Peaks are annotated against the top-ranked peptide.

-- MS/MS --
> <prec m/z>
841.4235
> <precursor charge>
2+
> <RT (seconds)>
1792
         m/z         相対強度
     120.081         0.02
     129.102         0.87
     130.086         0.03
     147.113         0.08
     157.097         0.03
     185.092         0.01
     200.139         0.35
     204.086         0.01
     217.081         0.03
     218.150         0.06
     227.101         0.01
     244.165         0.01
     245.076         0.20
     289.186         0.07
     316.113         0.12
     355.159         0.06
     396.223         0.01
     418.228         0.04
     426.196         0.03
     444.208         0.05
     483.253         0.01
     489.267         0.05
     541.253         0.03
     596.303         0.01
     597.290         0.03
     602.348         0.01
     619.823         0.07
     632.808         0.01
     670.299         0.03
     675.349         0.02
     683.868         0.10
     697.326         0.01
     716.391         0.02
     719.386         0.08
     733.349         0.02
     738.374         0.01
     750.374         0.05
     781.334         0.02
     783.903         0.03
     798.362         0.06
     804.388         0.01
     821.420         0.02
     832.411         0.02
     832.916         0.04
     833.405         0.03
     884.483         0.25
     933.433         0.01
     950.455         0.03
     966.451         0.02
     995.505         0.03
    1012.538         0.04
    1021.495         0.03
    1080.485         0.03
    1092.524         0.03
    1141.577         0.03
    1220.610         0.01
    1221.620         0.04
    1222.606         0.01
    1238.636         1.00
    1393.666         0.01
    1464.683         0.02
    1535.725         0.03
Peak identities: {"147.113": "y1", "218.150": "y2", "289.186": "y3", "418.228": "y4", "489.267": "y5", "602.348": "y6", "716.391": "y7", "884.483": "y9", "1012.538": "y10", "1141.577": "y11", "1238.636": "y12", "619.823": "y12²⁺", "683.868": "y13²⁺", "719.386": "y14²⁺", "783.903": "y15²⁺", "245.076": "b2", "316.113": "b3", "444.208": "b4", "541.253": "b5", "670.299": "b6", "798.362": "b7", "966.451": "b9", "1080.485": "b10", "597.290": "b11²⁺", "632.808": "b12²⁺", "1393.666": "b13", "697.326": "b13²⁺", "1464.683": "b14", "1535.725": "b15", "129.102": "y1-H2O", "130.086": "y1-NH3", "200.139": "y2-H2O", "995.505": "y10-NH3", "1220.610": "y12-H2O", "1221.620": "y12-NH3", "675.349": "y13-NH3²⁺", "426.196": "b4-H2O", "781.334": "b7-NH3", "217.081": "a2", "832.411": "precursor-H2O²⁺", "832.916": "precursor-NH3²⁺", "227.101": "internal PE", "355.159": "internal PEQ", "396.223": "internal PANI", "483.253": "internal KPEQ", "596.303": "internal PANIAE"}
Best match: DEAKPEQPANIAEAAK
Reliability: very high
Also possible: none found
Modifications: none; Molecular formula: C71H116N20O27; Error: +0.3 ppm; Backbone bonds with an ion: 14 of 15; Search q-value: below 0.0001; Protein match: Uncharacterized protein (A0A7M7IMA8); Protein positions: 411-426; Organism: Nasonia vitripennis; Observed mass: 1680.832 Da; Stretches of unproven order: P8-A9

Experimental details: Taxonomy: Nasonia vitripennis. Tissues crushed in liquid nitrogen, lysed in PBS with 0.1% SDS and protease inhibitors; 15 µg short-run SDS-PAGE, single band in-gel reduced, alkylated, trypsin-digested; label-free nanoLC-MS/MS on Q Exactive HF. The sample was digested using trypsin. MS/MS acquired on Q Exactive HF.